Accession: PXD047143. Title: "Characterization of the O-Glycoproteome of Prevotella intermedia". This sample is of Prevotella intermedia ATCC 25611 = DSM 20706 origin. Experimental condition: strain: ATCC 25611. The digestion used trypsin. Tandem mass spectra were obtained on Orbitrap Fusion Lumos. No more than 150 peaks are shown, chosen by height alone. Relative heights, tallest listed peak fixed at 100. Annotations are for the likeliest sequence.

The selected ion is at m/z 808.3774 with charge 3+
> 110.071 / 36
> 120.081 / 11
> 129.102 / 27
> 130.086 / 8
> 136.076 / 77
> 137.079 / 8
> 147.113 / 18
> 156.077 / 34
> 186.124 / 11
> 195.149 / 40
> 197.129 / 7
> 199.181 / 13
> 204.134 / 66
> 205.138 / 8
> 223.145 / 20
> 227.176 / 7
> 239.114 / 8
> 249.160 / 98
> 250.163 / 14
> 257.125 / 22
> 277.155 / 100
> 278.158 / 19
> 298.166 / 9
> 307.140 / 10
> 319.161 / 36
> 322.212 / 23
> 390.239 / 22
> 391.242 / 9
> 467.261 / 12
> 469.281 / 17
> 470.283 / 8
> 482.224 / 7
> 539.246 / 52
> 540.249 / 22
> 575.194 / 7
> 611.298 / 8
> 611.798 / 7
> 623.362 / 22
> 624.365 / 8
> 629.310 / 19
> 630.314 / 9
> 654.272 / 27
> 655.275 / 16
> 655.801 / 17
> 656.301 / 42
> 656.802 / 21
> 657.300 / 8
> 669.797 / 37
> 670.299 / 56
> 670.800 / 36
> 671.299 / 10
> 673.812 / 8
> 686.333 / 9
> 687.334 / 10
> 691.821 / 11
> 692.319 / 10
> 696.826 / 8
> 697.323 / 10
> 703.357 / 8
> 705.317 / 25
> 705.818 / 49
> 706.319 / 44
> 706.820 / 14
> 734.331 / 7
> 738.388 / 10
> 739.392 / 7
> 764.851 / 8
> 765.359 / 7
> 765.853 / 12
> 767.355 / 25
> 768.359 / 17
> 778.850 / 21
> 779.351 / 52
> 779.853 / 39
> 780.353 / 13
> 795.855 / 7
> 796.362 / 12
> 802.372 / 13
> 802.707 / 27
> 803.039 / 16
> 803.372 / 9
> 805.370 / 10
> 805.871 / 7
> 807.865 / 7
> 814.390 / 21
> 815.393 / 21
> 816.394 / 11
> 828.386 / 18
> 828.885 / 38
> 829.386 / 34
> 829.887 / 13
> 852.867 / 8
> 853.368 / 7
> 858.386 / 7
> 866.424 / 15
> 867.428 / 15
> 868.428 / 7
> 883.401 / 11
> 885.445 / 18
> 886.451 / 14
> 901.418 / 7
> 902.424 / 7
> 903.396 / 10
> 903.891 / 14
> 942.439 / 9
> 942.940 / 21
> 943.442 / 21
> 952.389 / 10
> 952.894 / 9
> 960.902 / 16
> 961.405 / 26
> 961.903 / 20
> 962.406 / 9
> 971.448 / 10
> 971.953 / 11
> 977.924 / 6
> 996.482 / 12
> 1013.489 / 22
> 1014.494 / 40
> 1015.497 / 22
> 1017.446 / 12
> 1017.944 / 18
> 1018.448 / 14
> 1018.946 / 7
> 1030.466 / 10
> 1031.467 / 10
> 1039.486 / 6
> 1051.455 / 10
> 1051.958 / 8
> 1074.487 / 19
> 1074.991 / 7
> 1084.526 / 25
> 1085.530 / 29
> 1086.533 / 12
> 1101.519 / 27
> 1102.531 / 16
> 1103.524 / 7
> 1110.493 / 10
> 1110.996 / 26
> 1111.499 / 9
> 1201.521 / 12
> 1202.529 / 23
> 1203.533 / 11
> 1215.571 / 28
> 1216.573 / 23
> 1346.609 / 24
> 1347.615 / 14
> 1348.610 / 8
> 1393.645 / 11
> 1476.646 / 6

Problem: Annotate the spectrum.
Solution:
b2	277.155
a2	249.160
Imm-Y	136.076
y8	1014.494
Imm-H	110.071
y1	156.077
y10	1215.571
p-NH3³⁺	802.707
y9	1101.519
y16²⁺+i	961.405
y11	1346.609
y10+i	1216.573
b3	390.239
y2	257.125
y8+i	1015.497
y5	623.362
y16²⁺+2i	961.903
b2+i	278.158
y17²⁺+i	1017.944
y9+i	1102.531
p-NH3³⁺+i	803.039
y16²⁺	960.902
a2+i	250.163
y17²⁺+2i	1018.448
y15²⁺+i	903.891
y11+i	1347.615
p-H2O³⁺	802.372
y17²⁺	1017.446
y8-H2O	996.482
y4	467.261
Imm-F	120.081
y15²⁺	903.396
y6	738.388
y16-NH3²⁺	952.389
p-NH3³⁺+2i	803.372
y16²⁺+3i	962.406
y16-NH3²⁺+i	952.894
b3+i	391.242
y14²⁺	852.867
Imm-Y+i	137.079
y11+2i	1348.610
y5+i	624.365
y2-H2O	239.114
y11²⁺	673.812
y14²⁺+i	853.368
y6+i	739.392
y9+2i	1103.524
y17²⁺+3i	1018.946

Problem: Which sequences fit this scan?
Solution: LYLLDTDNEMNSEFDRPITH
Chance of being right: 0.99

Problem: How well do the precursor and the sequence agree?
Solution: By calculation the m/z is 808.3776, which means an error of -0.3 ppm.